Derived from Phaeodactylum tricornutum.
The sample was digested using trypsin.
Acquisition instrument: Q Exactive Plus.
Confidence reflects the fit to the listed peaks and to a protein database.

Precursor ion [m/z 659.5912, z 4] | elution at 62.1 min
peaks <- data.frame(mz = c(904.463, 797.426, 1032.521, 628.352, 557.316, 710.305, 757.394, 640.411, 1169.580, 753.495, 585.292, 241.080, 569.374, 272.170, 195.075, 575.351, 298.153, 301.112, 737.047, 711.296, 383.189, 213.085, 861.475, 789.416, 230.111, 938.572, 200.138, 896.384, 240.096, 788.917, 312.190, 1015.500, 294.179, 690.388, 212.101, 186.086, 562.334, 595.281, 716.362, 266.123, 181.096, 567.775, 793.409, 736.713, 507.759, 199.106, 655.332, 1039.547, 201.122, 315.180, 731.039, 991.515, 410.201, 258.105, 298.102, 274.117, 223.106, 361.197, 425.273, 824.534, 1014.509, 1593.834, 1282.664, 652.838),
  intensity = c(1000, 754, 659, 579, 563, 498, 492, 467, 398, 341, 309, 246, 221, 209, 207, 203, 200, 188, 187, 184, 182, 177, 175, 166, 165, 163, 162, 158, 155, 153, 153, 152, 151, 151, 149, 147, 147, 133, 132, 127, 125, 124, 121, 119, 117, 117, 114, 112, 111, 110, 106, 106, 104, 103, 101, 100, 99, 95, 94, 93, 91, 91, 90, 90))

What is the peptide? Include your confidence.
QEGLGQDWKPTLLHQFEAPVWR
Reliability: confident
Lower-ranked matches: none in contention

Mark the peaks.
361.197: y(2), 557.316: y(4), 628.352: y(5), 757.394: y(6), 904.463: y(7), 1032.521: y(8), 1169.580: y(9), 585.292: y(9)²⁺, 1282.664: y(10), 1593.834: y(13), 797.426: y(13)²⁺, 861.475: y(14)²⁺, 736.713: y(18)³⁺, 793.409: y(20)³⁺, 258.105: b(2), 1014.509: y(8)-H2O, 1015.500: y(8)-NH3, 507.759: y(8)-H2O²⁺, 788.917: y(13)-NH3²⁺, 240.096: b(2)-H2O, 241.080: b(2)-NH3, 298.102: b(3)-NH3, 410.201: b(4)-H2O, 595.281: b(6)-H2O, 710.305: b(7)-H2O, 711.296: b(7)-NH3, 896.384: b(8)-H2O, 230.111: a(2), 655.332: precursor-NH3⁴⁺, 181.096: internal PT-H2O, 186.086: internal GQ, 199.106: internal PT, 266.123: internal HQ, 294.179: internal PTL-H2O, 301.112: internal GQD, 312.190: internal PTL, 315.180: internal WK, 425.273: internal PTLL, 562.334: internal PTLLH, 690.388: internal PTLLHQ, 737.047: y(18)³⁺ M+1, 789.416: y(13)-NH3²⁺ M+1

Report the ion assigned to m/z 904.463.
m/z 904.463 represents y(7), namely the last 7 residues (FEAPVWR), charge 1+.